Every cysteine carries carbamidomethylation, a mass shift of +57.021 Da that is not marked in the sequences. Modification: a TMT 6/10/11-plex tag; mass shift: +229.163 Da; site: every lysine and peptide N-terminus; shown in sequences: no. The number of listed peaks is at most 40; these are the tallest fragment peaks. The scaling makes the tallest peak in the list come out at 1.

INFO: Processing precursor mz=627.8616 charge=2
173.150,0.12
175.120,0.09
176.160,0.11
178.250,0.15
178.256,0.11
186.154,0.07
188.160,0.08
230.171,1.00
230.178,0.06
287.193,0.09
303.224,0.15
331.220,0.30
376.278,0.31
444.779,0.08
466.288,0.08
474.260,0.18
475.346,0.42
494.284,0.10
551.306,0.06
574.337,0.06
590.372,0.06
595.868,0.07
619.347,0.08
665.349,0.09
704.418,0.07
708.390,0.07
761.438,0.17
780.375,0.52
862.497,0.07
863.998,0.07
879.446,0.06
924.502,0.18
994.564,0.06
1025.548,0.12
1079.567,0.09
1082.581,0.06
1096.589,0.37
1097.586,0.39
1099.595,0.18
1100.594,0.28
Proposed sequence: TYGNDVK
Confidence: near certain, 99%
PTMs: only the fixed ones
Formula: C50[13C]8H93N11[15N]2O17
Monoisotopic mass: 1253.7021 Da
Error: +5.2 ppm
Share of listed intensity explained: 55%
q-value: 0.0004
Protein match: UPF0597 protein DSY1109 (DSY1109, Q24YJ4)
Position in protein: 232-238
Taxon: Desulfitobacterium hafniense
Assignments:
m/z 230.171: cleaved tag
m/z 303.224: a1
m/z 331.220: b1
m/z 376.278: y1
m/z 466.288: a2
m/z 475.346: y2
m/z 494.284: b2
m/z 551.306: b3
m/z 590.372: y3
m/z 619.347: precursor-NH3^2
m/z 665.349: b4
m/z 704.418: y4
m/z 761.438: y5
m/z 780.375: b5
m/z 879.446: b6
m/z 924.502: y6

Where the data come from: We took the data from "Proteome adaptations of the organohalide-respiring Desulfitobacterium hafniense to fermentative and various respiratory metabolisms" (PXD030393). organism=Desulfitobacterium hafniense DCB-2. Recorded for this sample: strain: DCB-2; material: cells; extract: OFF-Gel peptide fraction; fraction: 06. Digest: trypsin. Precursors were fragmented using HCD; instrument: Orbitrap Fusion Lumos.